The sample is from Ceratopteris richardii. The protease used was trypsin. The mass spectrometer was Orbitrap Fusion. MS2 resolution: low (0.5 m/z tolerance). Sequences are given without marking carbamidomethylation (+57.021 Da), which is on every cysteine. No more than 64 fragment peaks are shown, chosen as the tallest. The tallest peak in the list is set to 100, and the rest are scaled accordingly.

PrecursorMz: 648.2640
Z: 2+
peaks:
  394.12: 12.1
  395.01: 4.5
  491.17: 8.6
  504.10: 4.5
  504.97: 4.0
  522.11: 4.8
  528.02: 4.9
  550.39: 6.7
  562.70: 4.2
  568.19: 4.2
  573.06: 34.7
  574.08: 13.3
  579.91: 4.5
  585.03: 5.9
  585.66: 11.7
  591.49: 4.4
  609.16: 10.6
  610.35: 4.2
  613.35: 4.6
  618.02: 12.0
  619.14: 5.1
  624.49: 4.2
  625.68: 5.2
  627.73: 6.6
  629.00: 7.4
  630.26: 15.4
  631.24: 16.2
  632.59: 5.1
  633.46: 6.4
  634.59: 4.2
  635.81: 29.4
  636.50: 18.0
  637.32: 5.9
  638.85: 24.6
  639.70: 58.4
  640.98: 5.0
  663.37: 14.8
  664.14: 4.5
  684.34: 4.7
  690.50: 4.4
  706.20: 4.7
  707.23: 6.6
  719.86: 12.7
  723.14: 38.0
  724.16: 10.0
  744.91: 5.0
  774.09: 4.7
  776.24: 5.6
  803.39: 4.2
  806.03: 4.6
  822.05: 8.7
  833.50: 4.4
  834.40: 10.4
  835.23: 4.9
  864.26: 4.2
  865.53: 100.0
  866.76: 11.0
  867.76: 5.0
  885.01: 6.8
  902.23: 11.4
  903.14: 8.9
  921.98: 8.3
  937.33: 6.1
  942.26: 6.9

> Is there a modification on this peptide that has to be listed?
The answer is no.

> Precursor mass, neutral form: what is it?
The value is 1294.513 Da, the product of (m/z − 1.00728) and 2.

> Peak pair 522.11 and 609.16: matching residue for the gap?
For a gap of 87.05, the match is serine (S), with residue mass 87.03.

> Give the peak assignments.
y6 = 723.14 | b5 = 573.06 | b5 13C = 574.08 | y3 = 394.12 | b8 = 902.23 | y5 = 609.16 | y6 13C = 724.16 | y4 = 522.11 | b7 = 774.09 | y6-NH3 = 706.20 | y4-H2O = 504.10 | y3 13C = 395.01 | y5 13C = 610.35

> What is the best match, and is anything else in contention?
DDENVNSQPFM - 95%

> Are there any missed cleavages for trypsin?
Count: 0.

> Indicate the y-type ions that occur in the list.
y3, y4, y5 and y6.

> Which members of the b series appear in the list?
b5, b7 and b8.